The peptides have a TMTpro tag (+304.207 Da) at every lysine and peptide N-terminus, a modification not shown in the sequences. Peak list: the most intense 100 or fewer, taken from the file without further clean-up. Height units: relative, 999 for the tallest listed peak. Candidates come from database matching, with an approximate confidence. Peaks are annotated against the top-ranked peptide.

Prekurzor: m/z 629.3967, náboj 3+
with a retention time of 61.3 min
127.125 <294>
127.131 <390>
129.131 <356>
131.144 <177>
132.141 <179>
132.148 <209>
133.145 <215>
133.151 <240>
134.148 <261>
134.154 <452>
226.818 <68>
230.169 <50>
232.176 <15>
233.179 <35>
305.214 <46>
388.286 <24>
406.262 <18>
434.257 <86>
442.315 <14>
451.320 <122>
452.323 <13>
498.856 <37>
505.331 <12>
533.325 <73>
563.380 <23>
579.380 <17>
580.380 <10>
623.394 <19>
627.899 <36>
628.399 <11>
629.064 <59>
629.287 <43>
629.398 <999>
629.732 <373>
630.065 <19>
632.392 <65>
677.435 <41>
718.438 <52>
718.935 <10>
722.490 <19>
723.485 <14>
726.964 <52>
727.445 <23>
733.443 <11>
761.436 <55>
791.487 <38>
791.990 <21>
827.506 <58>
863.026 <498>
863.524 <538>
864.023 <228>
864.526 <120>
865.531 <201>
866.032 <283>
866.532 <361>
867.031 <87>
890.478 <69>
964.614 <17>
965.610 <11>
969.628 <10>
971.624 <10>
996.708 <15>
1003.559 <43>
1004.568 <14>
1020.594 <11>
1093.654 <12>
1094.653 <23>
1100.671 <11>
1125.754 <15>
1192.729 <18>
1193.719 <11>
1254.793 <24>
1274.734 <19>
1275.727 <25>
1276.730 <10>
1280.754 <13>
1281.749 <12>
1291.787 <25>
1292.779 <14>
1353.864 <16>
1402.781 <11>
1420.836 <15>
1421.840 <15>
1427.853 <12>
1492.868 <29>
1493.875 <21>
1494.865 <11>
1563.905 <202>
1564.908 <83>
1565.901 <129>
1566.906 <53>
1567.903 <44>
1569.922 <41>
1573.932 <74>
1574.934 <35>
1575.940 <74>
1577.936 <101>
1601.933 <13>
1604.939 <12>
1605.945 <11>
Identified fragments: p+++ at 629.398 | tag reporter at 134.154 | tag reporter at 127.131 | p+++ M+1 at 629.732 | tag reporter at 129.131 | tag reporter at 127.125 | tag reporter at 134.148 | tag reporter at 133.151 | tag reporter at 133.145 | tag reporter at 132.148 | tag reporter at 132.141 | tag reporter at 131.144 | y1+ at 451.320 | b1+ at 434.257 | b2+ at 533.325 | b5+ at 890.478 | b3+ at 632.392 | b4+ at 761.436 | y7++ at 726.964 | b7++ at 718.438 | tag ion at 305.214 | b6+ at 1003.559 | y6++ at 677.435 | y3++ at 498.856 | y5+ at 1254.793 | y4++ at 563.380 | p+++ M+2 at 630.065 | p-H2O+++ at 623.394 | a1+ at 406.262 | y6+ at 1353.864 | y4+ at 1125.754 | y3+ at 996.708 | y2++ at 442.315 | b6+ M+1 at 1004.568 | y1+ M+1 at 452.323 | a2+ at 505.331 | a4+ at 733.443 | b7++ M+1 at 718.935
Sequences that fit:
#1 EVVEELKK (prob. 99%)
Mods: only the fixed ones
Calculated mass: 1885.1706 Da
Precursor mass error: -1.2 ppm
Explained intensity: 56%
From protein: enoyl-CoA hydratase (Bd1836, Q6MM12)
Location: 40-47
Precursor neutral mass: 1885.168 Da

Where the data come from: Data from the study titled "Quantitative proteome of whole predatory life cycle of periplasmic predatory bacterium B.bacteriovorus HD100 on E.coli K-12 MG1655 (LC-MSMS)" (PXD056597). Species sampled: Bdellovibrio bacteriovorus HD100. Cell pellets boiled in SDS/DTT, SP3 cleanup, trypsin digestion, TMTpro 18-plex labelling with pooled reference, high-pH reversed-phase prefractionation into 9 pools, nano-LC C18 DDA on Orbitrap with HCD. The digestion used trypsin. The peptides were measured on Orbitrap Fusion Lumos.